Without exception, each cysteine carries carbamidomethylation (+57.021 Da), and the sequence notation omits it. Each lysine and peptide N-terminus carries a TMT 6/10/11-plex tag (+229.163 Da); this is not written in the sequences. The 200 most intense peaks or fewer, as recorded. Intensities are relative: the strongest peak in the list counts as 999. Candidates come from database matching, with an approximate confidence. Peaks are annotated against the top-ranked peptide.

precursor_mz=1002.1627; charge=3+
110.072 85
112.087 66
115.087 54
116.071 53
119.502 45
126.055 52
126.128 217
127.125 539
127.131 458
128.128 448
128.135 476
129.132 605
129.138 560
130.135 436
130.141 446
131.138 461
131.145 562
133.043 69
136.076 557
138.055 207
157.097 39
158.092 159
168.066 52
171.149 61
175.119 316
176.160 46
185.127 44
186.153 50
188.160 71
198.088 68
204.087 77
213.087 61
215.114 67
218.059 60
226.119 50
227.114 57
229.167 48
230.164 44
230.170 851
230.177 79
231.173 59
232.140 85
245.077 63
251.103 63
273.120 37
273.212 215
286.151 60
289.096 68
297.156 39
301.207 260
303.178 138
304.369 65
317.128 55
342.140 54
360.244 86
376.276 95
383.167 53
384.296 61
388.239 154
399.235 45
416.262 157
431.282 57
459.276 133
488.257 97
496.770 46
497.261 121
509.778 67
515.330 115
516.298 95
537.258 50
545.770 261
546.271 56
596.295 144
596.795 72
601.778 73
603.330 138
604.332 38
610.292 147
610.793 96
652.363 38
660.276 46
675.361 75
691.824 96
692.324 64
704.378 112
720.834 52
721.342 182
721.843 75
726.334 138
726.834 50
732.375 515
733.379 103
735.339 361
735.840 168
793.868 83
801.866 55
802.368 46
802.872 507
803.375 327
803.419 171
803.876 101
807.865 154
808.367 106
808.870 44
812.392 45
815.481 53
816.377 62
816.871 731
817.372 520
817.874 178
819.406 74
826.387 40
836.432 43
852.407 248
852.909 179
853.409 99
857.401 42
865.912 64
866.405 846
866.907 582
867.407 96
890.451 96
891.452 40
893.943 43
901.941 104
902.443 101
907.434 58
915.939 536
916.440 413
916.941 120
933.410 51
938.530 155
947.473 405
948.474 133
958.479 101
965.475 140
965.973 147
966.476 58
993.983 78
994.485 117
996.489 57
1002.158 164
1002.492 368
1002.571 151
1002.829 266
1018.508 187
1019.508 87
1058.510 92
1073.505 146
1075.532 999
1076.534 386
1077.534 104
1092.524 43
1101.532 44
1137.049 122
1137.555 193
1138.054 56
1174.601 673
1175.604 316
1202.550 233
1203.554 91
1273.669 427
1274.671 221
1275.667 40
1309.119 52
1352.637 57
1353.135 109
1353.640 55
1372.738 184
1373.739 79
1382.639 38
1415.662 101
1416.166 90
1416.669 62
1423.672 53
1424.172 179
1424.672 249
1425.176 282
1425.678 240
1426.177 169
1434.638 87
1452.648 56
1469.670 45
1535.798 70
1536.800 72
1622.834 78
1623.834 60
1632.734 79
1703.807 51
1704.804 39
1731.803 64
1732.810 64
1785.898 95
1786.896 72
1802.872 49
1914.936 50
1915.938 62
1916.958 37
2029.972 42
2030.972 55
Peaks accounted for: 175.119: y1, 232.140: y2, 303.178: y3, 416.262: y4, 515.330: y5, 675.361: y6, 803.419: y8, 890.451: y9, 947.473: y10, 1018.508: y11, 1075.532: y12, 1174.601: y13, 1273.669: y14, 1372.738: y15, 1535.798: y16, 1622.834: y17, 1785.898: y18, 1914.936: y19, 2029.972: y20, 1309.119: y26++, 1352.637: y27++, 301.207: b1, 388.239: b2, 459.276: b3, 516.298: b4, 603.330: b5, 732.375: b6, 819.406: b7, 488.257: b8++, 545.770: b9++, 610.292: b10++, 1382.639: b11, 691.824: b11++, 1469.670: b12, 735.339: b12++, 1632.734: b13, 816.871: b13++, 1731.803: b14, 866.405: b14++, 915.939: b15++, 965.475: b16++, 993.983: b17++, 1101.532: b20++, 1137.049: b21++, 158.092: y1-NH3, 215.114: y2-NH3, 286.151: y3-NH3, 399.235: y4-NH3, 1058.510: y12-NH3, 958.479: b8-NH3, 1073.505: b9-NH3, 537.258: b9-NH3++, 1202.550: b10-NH3, 601.778: b10-NH3++, 1452.648: b12-NH3, 726.334: b12-H2O++, 807.865: b13-H2O++, 857.401: b14-H2O++, 907.434: b15-NH3++, 1092.524: b20-H2O++, 273.212: a1, 360.244: a2, 431.282: a3, 704.378: a6, 1703.807: a14, 996.489: precursor-NH3+++, 1002.158: precursor+++, 157.097: int. VG, 185.127: int. LA, 218.059: int. GC, 245.077: int. DE, 251.103: int. YS, 273.120: int. GAGS, 289.096: int. AGC, 317.128: int. GCV, 112.087: immonium R-NH3, 133.043: immonium C(cam), 136.076: immonium Y, 230.170: tag ion, 126.128: reporter ion, 127.125: reporter ion, 127.131: reporter ion, 128.128: reporter ion, 128.135: reporter ion, 129.132: reporter ion, 129.138: reporter ion, 130.135: reporter ion, 130.141: reporter ion, 131.138: reporter ion, 131.145: reporter ion, 231.173: tag ion 13C, 546.271: b9++ 13C, 604.332: b5 13C, 610.793: b10++ 13C, 692.324: b11++ 13C, 726.834: b12-H2O++ 13C, 733.379: b6 13C, 735.840: b12++ 13C, 808.367: b13-H2O++ 13C, 808.870: b13-H2O++ 13C2, 817.372: b13++ 13C, 817.874: b13++ 13C2, 866.907: b14++ 13C, 867.407: b14++ 13C2, 891.452: y9 13C, 916.440: b15++ 13C, 916.941: b15++ 13C2, 948.474: y10 13C, 965.973: b16++ 13C, 966.476: b16++ 13C2, 994.485: b17++ 13C, 1002.492: precursor+++ 13C, 1002.829: precursor+++ 13C2, 1019.508: y11 13C, 1076.534: y12 13C, 1077.534: y12 13C2, 1137.555: b21++ 13C, 1138.054: b21++ 13C2, 1175.604: y13 13C, 1203.554: b10-NH3 13C, 1274.671: y14 13C, 1275.667: y14 13C2, 1353.135: y27++ 13C, 1353.640: y27++ 13C2, 1373.739: y15 13C, 1536.800: y16 13C, 1623.834: y17 13C, 1704.804: a14 13C, 1732.810: b14 13C, 1786.896: y18 13C, 1915.938: y19 13C, 2030.972: y20 13C
Top candidate: ASAGSESRDEYSYVVVGAGSAGCVLAGR
Conf.: almost certain
Modifications: only the fixed ones; Theoretical neutral mass: 3003.4559 Da; Mass error: +3.4 ppm; Matched intensity: 79%; Bond coverage: 27 of 27; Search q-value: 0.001; From protein: Choline dehydrogenase, mitochondrial (CHDH, Q8NE62); Cleavage: one end was not made by the enzyme

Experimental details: Material from Homo sapiens was analysed. Conditions of this sample: run type: fraction series; material: cells; fraction: 3. Digestion protease: trypsin. Acquired on Q Exactive HF with HCD.